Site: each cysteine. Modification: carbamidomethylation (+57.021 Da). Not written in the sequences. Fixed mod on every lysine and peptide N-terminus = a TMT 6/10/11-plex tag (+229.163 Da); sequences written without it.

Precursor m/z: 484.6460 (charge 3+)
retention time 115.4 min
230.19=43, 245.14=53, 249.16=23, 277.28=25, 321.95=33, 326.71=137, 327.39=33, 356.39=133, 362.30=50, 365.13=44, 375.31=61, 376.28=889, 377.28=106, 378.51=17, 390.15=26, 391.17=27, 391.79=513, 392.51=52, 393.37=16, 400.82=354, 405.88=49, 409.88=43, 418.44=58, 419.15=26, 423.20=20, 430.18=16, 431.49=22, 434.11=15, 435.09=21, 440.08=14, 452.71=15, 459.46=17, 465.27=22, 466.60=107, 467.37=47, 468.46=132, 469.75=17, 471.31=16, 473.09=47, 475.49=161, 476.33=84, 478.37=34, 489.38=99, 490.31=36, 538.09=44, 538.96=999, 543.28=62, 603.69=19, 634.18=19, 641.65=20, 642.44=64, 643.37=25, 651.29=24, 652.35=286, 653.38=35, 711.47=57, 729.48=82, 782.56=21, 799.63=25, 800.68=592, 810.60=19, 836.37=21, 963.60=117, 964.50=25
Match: SLLVSAYIK
Assignment confidence: 99%
Formula: C63[13C]8H120N12[15N]2O17; Calculated monoisotopic mass: 1450.9165 Da; Precursor mass error: -0.2 ppm; Share of listed intensity explained: 75%; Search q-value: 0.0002; Species: Paratrimastix pyriformis; Observed mass: 1450.916 Da; Order not shown by the fragments: S1-L3
Explained peaks: {"y3++": 326.71, "b5-H2O++": 356.39, "y4++": 362.30, "y1+": 376.28, "y1+ isotope": 377.28, "b6-H2O++": 391.79, "b6++": 400.82, "y5++": 405.88, "y2+": 489.38, "y2+ isotope": 490.31, "b8++": 538.96, "b3+": 543.28, "b4+": 642.44, "b4+ isotope": 643.37, "y3+": 652.35, "y3+ isotope": 653.38, "b5-H2O+": 711.47, "b5+": 729.48, "b6+": 800.68, "y5+": 810.60, "b7+": 963.60, "b7+ isotope": 964.50}

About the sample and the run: Organism: Paratrimastix pyriformis. Sample conditions: material: cells; tmt channels: differential centrifugation subcellular fractions (LOPIT). Peptides were generated by digestion with trypsin. The measurements used Orbitrap Fusion as the mass spectrometer and CID for fragmentation. MS2 resolution: low (0.5 m/z tolerance).